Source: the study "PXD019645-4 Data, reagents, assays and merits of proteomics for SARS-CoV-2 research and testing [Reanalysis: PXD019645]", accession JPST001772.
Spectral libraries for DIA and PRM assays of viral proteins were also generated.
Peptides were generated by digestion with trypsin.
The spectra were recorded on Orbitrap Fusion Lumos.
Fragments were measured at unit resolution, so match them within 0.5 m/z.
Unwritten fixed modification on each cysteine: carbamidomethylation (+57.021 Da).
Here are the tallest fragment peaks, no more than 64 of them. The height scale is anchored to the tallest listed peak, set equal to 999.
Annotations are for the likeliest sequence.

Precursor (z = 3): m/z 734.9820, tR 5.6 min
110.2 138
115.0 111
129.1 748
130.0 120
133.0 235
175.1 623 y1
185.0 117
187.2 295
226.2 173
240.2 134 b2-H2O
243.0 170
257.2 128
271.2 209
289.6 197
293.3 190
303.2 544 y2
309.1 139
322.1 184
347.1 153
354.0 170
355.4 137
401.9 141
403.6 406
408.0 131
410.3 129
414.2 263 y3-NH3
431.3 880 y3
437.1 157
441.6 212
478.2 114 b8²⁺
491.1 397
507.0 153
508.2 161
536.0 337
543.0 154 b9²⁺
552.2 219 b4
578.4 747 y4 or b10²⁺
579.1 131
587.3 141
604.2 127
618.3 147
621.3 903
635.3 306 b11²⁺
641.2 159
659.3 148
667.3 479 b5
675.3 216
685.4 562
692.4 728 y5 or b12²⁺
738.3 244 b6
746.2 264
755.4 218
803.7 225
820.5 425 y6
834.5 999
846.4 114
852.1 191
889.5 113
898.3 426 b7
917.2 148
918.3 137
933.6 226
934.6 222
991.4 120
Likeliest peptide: KEYMDACGEANNQNFQQR
Certainty: confident, 99%
Calculated monoisotopic mass: 2201.9219 Da
Error: +1.1 ppm
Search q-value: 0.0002
Order not shown by the fragments: K1-M4, A10-N11, Q13-F15